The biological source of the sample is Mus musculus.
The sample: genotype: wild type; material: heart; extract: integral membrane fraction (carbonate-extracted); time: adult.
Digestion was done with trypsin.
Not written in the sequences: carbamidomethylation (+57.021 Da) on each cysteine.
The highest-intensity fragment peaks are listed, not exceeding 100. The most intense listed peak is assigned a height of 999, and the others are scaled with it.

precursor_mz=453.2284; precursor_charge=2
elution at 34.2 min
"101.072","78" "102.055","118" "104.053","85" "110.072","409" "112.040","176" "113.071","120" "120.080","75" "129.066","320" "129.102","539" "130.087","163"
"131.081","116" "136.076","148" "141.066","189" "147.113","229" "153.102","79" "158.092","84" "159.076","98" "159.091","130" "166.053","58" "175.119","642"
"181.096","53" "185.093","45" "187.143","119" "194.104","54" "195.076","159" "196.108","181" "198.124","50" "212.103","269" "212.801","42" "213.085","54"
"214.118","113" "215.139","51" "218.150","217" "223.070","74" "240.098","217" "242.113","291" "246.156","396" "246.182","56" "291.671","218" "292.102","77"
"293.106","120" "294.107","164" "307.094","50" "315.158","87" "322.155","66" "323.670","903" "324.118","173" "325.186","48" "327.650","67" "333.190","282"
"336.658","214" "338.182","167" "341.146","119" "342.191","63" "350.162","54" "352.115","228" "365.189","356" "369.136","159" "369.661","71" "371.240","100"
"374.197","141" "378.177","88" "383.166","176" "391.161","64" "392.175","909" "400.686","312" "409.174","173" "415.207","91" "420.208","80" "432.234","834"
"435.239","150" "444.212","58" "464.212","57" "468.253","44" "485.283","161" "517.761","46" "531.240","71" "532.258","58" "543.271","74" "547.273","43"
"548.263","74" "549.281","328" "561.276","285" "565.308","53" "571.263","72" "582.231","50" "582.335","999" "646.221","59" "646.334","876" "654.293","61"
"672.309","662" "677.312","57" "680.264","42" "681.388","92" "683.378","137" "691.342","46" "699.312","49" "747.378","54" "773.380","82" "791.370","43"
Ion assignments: 175.119 = y1 +R | 322.155 = y2 +M(+15.99) | 435.239 = y3 +L | 549.281 = y4 +N | 646.334 = y5 +P | 323.670 = y5^2 | 747.378 = y6 +T | 374.197 = y6^2 | 159.076 = b2 +GT | 158.092 = y1-NH3 | 371.240 = y3-CH4SO | 485.283 = y4-CH4SO | 532.258 = y4-NH3 | 582.335 = y5-CH4SO | 291.671 = y5-CH4SO^2 | 315.158 = y5-NH3^2 | 365.189 = y6-H2O^2 | 141.066 = b2-H2O | 242.113 = b3-H2O | 131.081 = a2 | 325.186 = int(PNL) | 104.053 = imm(M)
What it could be:
* GTTPNLM(+15.99)R: 99%
Modified residues: oxidation on M7; Elemental formula: C36H64N12O13S; Calculated mass: 904.4437 Da; Source protein: Mitochondrial brown fat uncoupling protein 1 (Ucp1, P12242)